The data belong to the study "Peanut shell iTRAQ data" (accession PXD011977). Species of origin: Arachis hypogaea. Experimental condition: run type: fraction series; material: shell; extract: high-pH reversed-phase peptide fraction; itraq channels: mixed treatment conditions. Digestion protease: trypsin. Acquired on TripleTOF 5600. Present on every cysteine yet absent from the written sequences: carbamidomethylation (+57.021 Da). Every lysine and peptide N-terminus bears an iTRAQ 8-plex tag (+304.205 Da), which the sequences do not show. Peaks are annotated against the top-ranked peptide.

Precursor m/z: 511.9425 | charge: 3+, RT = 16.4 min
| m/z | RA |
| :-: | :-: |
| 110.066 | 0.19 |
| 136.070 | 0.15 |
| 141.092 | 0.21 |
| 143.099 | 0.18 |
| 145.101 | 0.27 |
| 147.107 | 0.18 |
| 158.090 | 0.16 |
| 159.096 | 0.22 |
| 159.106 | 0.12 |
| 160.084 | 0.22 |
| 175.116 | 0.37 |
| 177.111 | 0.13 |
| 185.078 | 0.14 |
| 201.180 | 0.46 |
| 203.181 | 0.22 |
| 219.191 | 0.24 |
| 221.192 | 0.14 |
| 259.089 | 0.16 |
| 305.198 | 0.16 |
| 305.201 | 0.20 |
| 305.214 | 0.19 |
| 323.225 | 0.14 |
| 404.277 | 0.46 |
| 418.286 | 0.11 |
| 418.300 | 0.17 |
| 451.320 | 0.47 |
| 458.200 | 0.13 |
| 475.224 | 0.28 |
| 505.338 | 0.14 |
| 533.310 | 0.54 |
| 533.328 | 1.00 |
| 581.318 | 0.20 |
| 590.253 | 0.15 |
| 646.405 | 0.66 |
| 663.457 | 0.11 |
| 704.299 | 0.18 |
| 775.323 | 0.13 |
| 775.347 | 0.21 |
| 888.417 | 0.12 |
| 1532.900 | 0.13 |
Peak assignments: 175.116: y1, 475.224: y4, 590.253: y5, 704.299: y6, 775.323: y7, 888.417: y8, 404.277: b1, 533.328: b2, 646.405: b3, 158.090: y1-NH3, 458.200: y4-NH3, 505.338: a2, 305.214: tag ion
Peptide call: VEIIANDQGN[Deamidated]R (0.98)
PTMs: deamidation on N10
Calculated monoisotopic mass: 1532.8101 Da
Matched intensity: 41%
Cleavages seen: 8 of 10
Observed mass: 1532.806 Da
Stretches of unproven order: Q8-N10